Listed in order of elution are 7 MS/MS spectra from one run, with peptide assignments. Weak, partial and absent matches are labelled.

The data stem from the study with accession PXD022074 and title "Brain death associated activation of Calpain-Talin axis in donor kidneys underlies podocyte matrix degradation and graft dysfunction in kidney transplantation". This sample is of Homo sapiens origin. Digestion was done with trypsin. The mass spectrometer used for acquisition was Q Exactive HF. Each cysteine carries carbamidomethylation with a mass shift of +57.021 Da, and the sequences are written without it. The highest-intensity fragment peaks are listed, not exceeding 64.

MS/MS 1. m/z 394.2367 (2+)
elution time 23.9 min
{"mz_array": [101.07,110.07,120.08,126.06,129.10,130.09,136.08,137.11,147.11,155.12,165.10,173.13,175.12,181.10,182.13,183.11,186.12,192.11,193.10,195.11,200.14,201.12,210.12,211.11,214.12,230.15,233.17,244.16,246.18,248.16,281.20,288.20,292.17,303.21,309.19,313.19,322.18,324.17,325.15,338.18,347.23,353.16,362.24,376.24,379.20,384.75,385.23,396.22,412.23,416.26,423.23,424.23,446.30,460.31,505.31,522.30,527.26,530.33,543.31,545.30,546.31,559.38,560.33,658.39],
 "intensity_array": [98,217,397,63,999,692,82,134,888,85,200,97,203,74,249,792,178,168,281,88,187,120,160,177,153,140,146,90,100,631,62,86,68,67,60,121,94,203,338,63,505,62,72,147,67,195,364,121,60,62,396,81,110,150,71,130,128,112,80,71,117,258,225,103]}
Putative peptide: [Acetyl]-GKNVTVK (confidence 85%)
Peak assignments: 129.10 -> y1-H2O | 147.11 -> y1 | 130.09 -> y1-NH3 | 347.23 -> y3 | 423.23 -> b4-H2O | 385.23 -> p-H2O^2+ | 325.15 -> b3-NH3 | 324.17 -> b3-H2O | 200.14 -> a2 | 211.11 -> b2-NH3 | 210.12 -> b2-H2O | 446.30 -> y4 | 246.18 -> y2 | 543.31 -> y5-NH3

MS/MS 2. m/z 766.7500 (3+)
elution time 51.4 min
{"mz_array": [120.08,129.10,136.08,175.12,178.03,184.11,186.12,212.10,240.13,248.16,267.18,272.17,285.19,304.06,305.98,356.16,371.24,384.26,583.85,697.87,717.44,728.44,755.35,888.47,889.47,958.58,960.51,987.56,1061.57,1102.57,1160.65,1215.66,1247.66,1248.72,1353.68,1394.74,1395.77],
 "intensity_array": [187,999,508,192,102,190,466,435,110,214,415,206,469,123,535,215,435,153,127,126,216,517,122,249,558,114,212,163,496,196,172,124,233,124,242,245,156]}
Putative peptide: GKVVYEAGVFSVTAGDGKFIPR with an M+1 precursor (confidence 99%)
Peak assignments: 889.47 -> y8 | 136.08 -> imm. Y | 1061.57 -> y10 | 285.19 -> b3 | 186.12 -> b2 | 267.18 -> b3-H2O | 1394.74 -> y13 | 1247.66 -> y12 | 717.44 -> y6 | 960.51 -> y9 | 272.17 -> y2 | 175.12 -> y1 | 120.08 -> imm. F | 1160.65 -> y11 | 384.26 -> b4 | 697.87 -> y13^2+

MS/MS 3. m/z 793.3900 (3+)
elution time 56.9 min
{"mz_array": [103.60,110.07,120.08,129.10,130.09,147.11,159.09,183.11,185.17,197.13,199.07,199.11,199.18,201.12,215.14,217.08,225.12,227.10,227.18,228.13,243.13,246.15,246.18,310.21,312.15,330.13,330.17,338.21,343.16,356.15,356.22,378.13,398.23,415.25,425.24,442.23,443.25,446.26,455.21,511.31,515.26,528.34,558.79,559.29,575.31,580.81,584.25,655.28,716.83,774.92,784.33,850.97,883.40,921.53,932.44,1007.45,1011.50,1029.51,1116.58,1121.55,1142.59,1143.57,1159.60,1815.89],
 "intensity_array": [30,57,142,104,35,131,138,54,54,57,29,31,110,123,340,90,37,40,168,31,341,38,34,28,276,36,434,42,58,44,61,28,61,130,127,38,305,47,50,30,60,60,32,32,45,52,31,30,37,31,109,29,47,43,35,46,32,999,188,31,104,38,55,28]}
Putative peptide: EIILVDDFSNDPDDCKQLIK with an M+1 precursor (confidence 75%); else EIILVDDFSN[Deamidated]DPDDCKQLIK (confidence 5%)
Deamidation and a 13C precursor both add about 1 Da.
Peak assignments under the best match: 243.13 -> b2 | 215.14 -> a2 | 1116.58 -> y9 | 120.08 -> imm. F | 147.11 -> y1 | 129.10 -> y1-H2O | 356.22 -> b3 | 338.21 -> b3-H2O | 225.12 -> b2-H2O | 716.83 -> y12^2+ | 330.13 -> internal VDD | 130.09 -> y1-NH3 | 559.29 -> y9^2+ 13C | 558.79 -> y9^2+ | 378.13 -> internal DDF

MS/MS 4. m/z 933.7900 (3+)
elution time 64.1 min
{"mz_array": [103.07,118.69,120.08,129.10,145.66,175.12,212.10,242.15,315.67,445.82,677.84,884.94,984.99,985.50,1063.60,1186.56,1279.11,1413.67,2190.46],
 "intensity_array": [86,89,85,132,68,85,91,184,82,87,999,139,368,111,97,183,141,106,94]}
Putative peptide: IQGQGSCVSLTVVDPEADRFFSMVR with an M+1 precursor (confidence 90%)
Peak assignments: 677.84 -> y11^2+ | 984.99 -> y17^2+ | 242.15 -> b2 | 1186.56 -> y21^2+ | 1279.11 -> y23^2+ | 884.94 -> y15^2+ | 120.08 -> imm. F | 175.12 -> y1

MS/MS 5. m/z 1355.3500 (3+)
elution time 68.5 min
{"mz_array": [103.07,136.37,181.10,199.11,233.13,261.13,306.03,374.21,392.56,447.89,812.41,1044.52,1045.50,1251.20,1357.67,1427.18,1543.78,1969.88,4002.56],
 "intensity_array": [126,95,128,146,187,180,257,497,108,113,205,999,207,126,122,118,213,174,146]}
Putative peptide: M[Oxidation]LLQQDLSSYKFPHLQNCVTVGESLLPETLENWR with an M+2 precursor (confidence 50%); else M[Oxidation]LLQQDLSSYKFPHLQN[Deamidated]CVTVGESLLPETLENWR with an M+1 precursor (confidence 5%)
Deamidation and a 13C precursor both add about 1 Da.
Peak assignments under the best match: 1044.52 -> y8 | 374.21 -> b3 | 1543.78 -> y13 | 233.13 -> a2 | 261.13 -> b2

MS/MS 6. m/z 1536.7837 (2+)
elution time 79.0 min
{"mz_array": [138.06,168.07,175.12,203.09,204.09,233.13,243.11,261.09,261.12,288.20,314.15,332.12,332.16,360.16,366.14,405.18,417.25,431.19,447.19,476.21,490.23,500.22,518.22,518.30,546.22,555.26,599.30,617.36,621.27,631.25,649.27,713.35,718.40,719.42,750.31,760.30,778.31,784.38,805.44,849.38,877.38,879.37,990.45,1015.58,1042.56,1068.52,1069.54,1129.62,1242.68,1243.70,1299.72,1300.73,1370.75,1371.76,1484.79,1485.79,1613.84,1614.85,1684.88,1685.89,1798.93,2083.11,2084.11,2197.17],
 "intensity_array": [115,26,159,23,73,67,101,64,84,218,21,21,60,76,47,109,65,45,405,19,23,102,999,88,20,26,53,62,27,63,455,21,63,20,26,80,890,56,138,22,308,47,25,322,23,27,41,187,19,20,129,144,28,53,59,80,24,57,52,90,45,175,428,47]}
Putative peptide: [Acetyl]-AFADAMEVIPSTLAENAGLNPISTVTELR (confidence 90%)
Peak assignments: 518.22 -> b5 | 778.31 -> b7 | 649.27 -> b6 | 2084.11 -> y20 13C | 447.19 -> b4 | 1015.58 -> y9 | 877.38 -> b8 | 288.20 -> y2 | 1129.62 -> y10 | 2083.11 -> y20 | 175.12 -> y1 | 1300.73 -> y12 13C | 805.44 -> y7 | 1299.72 -> y12 | 405.18 -> internal FADA | 500.22 -> b5-H2O | 243.11 -> b2-H2O | 1685.89 -> y16 13C | 518.30 -> y4 | 261.12 -> b2 | 760.30 -> b7-H2O | 1485.79 -> y14 13C | 360.16 -> internal MEV | 233.13 -> a2 | 417.25 -> y3 | 261.09 -> internal ME | 718.40 -> y6 | 631.25 -> b6-H2O | 617.36 -> y5 | 332.16 -> b3 | 1484.79 -> y14 | 599.30 -> internal PSTLAE | 1684.88 -> y16 | 431.19 -> internal AMEV | 1370.75 -> y13 | 621.27 -> a6 | 750.31 -> a7 | 990.45 -> b9 | 1613.84 -> y15 | 490.23 -> a5 | 203.09 -> internal AM | 849.38 -> a8 | 314.15 -> b3-H2O

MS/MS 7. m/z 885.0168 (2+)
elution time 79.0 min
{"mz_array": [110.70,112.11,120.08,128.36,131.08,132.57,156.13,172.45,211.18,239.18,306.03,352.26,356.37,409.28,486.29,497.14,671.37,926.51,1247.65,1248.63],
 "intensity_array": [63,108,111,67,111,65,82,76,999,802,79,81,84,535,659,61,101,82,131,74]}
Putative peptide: [Delta:H(2)C(2)]-LVLGLSFSAALNAPIEK (confidence 40%)
Peak assignments: 211.18 -> a2 | 239.18 -> b2 | 486.29 -> y4 | 409.28 -> b4 | 1247.65 -> y12 | 120.08 -> imm. F | 112.11 -> a1 | 671.37 -> y6 | 926.51 -> y9 | 352.26 -> b3